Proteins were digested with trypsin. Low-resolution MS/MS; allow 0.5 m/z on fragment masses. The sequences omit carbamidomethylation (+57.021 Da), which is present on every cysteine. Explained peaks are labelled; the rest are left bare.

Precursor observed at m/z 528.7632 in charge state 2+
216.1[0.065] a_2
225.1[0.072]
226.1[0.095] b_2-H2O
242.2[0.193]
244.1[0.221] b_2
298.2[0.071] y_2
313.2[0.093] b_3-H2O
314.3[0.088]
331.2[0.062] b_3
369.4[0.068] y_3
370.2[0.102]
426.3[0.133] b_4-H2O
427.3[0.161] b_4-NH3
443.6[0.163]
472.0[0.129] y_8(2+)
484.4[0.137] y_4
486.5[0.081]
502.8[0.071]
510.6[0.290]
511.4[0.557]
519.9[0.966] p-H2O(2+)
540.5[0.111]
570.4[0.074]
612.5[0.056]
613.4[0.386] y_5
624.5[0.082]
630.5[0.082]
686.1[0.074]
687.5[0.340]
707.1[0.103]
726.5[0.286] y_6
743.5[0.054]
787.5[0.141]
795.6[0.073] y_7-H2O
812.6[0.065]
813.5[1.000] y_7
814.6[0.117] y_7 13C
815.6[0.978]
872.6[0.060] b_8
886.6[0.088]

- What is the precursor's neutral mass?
  Result 1055.512 Da; calc: (m/z − 1.00728) × 2.

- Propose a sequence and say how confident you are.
  #1 NESLEDALR[+10.0083] | very high

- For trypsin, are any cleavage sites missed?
  Zero missed sites.

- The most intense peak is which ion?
  The ion observed at m/z 813.5 is y_7. It represents the last 7 residues (SLEDALR), charge 1+.

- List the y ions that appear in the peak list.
  y2, y3, y4, y5, y6, y7 and y8.

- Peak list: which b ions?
  b2, b3 and b8.